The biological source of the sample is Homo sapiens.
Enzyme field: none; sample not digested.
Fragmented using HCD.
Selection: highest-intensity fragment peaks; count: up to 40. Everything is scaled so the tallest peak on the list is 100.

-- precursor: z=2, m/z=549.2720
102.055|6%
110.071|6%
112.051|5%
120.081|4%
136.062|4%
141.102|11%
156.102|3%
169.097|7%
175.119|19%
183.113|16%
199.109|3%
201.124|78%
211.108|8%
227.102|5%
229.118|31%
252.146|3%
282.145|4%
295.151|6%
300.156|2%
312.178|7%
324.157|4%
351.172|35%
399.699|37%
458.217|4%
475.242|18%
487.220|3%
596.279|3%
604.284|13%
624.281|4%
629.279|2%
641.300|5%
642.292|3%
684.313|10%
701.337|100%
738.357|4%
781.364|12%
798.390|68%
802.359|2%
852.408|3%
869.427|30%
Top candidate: EVAPPEYHR
Match probability: 99%
Lower-ranked matches: none in contention
Modifications: none
Theoretical neutral mass: 1096.5302 Da
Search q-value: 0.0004
Organism: Homo sapiens
Ion assignments: 102.055 = a1 | 110.071 = immonium H | 141.102 = int(AP-CO) | 169.097 = int(AP) | 175.119 = y1 | 199.109 = int(PE-CO) | 201.124 = a2 | 211.108 = b2-H2O | 227.102 = int(PE) | 229.118 = b2 | 282.145 = b3-H2O | 295.151 = y2-NH3 | 300.156 = b3 | 312.178 = y2 | 324.157 = int(PPE) | 351.172 = y5^2 | 399.699 = y6^2 | 458.217 = y3-NH3 | 475.242 = y3 | 487.220 = int(PPEY) | 604.284 = y4 | 624.281 = int(PPEYH) | 684.313 = y5-NH3 | 701.337 = y5 | 781.364 = y6-NH3 | 798.390 = y6 | 852.408 = y7-NH3 | 869.427 = y7